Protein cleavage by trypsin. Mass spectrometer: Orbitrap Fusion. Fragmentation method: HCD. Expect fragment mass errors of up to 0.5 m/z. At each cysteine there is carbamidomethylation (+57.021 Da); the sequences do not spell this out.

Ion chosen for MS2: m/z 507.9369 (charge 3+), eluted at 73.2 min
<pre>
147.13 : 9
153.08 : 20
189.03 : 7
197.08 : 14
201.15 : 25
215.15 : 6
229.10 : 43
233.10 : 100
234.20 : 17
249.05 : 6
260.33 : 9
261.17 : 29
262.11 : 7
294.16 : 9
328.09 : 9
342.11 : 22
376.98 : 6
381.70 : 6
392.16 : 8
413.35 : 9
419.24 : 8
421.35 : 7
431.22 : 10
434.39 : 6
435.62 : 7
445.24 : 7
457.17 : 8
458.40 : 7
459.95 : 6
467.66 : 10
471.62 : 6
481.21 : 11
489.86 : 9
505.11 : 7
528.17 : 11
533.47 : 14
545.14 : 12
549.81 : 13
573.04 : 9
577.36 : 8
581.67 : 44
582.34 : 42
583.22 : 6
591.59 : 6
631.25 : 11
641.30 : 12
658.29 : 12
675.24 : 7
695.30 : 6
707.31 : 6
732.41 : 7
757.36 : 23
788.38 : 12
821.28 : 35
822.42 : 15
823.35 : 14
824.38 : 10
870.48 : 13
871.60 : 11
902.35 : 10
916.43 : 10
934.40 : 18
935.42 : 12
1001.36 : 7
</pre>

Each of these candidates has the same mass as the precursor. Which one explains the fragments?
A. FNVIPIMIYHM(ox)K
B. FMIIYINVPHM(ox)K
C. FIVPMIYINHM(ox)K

(C)

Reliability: 0.99
Interpreted peaks: {"233.10": "a2", "581.67": "y9 2+", "229.10": "b4 2+", "821.28": "y6", "261.17": "b2", "342.11": "b3-H2O or b6-H2O 2+", "934.40": "y7", "822.42": "y6 13C", "533.47": "y8 2+", "658.29": "y5", "545.14": "y4", "935.42": "y7 13C", "528.17": "y4-NH3", "631.25": "y10 2+", "467.66": "y7 2+", "431.22": "y3", "147.13": "y1", "294.16": "y2", "457.17": "b4"}